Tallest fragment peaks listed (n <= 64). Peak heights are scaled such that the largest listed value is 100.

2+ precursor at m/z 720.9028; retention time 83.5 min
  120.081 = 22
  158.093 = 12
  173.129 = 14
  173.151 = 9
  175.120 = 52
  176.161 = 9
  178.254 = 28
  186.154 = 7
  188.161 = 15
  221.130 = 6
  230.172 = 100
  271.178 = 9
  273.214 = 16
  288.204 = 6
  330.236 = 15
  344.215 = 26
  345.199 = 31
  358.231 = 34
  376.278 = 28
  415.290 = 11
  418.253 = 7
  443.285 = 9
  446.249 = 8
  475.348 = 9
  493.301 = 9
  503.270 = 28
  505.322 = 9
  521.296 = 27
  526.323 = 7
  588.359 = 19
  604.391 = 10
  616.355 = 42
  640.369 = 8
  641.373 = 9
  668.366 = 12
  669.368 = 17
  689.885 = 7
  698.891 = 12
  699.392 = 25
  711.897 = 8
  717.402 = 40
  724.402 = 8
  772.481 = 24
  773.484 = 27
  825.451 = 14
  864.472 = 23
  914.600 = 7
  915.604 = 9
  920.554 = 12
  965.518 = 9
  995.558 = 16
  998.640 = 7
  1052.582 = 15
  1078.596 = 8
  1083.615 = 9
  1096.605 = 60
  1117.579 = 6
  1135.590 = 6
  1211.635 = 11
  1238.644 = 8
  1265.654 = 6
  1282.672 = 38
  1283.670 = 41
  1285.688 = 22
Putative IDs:
* [+229.1629]-DTGITFTTSIR [very high]
Molecular formula: C60[13C]4H106N15[15N]O21
Theoretical neutral mass: 1439.7823 Da
Precursor error: +6.1 ppm
Intensity explained: 48%
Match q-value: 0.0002
Protein: UspA domain protein (Dhaf_4616, B8FXL6)
Protein positions: 77-87
Species: Desulfitobacterium hafniense
Observed mass: 1439.791 Da
Peak labels: 175.120 = y1, 288.204 = y2, 724.402 = y6, 825.451 = y7, 995.558 = y9, 1096.605 = y10, 345.199 = b1, 446.249 = b2, 503.270 = b3, 616.355 = b4, 717.402 = b5, 864.472 = b6, 965.518 = b7, 158.093 = y1-NH3, 271.178 = y2-NH3, 1078.596 = y10-H2O, 699.392 = b5-H2O, 1135.590 = b9-H2O, 418.253 = a2, 588.359 = a4, 711.897 = p-H2O²⁺, 120.081 = F immonium, 230.172 = cleaved tag

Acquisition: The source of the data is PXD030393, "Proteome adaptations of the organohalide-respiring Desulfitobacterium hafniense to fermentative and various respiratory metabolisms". Species sampled: Desulfitobacterium hafniense DCB-2. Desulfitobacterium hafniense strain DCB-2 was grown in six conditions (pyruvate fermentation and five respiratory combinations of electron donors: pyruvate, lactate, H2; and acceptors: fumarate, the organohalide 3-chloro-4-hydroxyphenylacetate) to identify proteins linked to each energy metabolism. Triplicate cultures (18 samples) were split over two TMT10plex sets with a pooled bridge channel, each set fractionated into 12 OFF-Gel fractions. Conditions of this sample: strain: DCB-2; material: cells; extract: OFF-Gel peptide fraction; fraction: 07. The protease used was trypsin. Measured on Orbitrap Fusion Lumos (HCD).